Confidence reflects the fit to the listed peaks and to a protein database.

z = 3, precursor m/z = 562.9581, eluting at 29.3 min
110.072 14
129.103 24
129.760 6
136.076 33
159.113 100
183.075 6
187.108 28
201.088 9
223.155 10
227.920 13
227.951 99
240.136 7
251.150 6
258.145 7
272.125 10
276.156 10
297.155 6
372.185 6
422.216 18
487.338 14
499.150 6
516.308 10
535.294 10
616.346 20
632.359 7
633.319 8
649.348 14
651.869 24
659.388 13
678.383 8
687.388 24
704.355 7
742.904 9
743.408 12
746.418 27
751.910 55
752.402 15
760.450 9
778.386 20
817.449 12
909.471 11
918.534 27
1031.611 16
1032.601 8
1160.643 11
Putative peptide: HIGNLNEYSGDLKAR
Est. probability: 99%
Also possible: none in contention
Calculated monoisotopic mass: 1685.8485 Da
Bonds covered: 8 of 14
Order not shown by the fragments: H1-I2, G3-N4, G10-D11, L12-R15
Annotated peaks: imm(Y) at 136.076, y7 at 746.418, b7 at 778.386, b4 at 422.216, y4 at 487.338, b6 at 649.348, imm(H) at 110.072, y6 at 659.388, y8 at 909.471, b5 at 535.294, a2 at 223.155, y11++ at 633.319, b2 at 251.150

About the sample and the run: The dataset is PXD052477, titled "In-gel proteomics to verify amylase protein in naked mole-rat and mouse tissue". The study covers Mus musculus and Heterocephalus glaber. Proteolytic enzyme: trypsin. Which instrument and fragmentation? Orbitrap Exploris 480 and HCD.